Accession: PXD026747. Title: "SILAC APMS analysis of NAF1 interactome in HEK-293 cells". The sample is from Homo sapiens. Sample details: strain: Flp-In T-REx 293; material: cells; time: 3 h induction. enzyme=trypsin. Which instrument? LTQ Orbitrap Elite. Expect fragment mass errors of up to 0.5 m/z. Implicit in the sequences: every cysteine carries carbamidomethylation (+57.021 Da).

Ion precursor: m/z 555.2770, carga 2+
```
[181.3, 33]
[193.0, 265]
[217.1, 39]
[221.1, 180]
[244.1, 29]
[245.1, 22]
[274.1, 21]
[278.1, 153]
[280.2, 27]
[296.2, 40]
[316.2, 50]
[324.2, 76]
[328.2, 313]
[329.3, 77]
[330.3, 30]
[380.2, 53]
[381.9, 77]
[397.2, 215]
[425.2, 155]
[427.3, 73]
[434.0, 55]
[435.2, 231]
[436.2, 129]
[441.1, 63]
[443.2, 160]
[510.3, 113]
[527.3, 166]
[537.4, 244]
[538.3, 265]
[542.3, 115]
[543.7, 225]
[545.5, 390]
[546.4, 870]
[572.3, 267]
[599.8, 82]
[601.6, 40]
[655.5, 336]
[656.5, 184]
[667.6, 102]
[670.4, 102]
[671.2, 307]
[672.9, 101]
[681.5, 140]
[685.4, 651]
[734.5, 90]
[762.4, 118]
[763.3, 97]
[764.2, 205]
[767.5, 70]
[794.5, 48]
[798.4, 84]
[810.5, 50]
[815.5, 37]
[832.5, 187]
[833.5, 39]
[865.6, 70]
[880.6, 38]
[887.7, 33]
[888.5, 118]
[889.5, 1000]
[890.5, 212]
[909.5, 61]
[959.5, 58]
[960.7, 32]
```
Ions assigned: 193.0 is a(2)+, 221.1 is b(2)+, 278.1 is b(3)+, 280.2 is y(2)+, 397.2 is a(4)+, 425.2 is b(4)+, 443.2 is y(3)+, 510.3 is a(5)+, 538.3 is b(5)+, 546.4 is parent-H2O++, 572.3 is y(4)+, 685.4 is y(5)+, 815.5 is y(6)-NH3+, 832.5 is y(6)+, 833.5 is y(6)+ iso1, 889.5 is y(7)+, 890.5 is y(7)+ iso1, 959.5 is b(8)+, 960.7 is b(8)+ iso1
Putative IDs:
1. GYGFIEYEK(+4), confident
PTMs: a SILAC label on K9
Chemical formula: C53H68[2H]4N10O16
Calculated mass: 1108.5379 Da
Intensity explained: 49%
Cleavages seen: 7 of 8
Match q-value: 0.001
Taxon: Homo sapiens
Stretches of unproven order: G1-Y2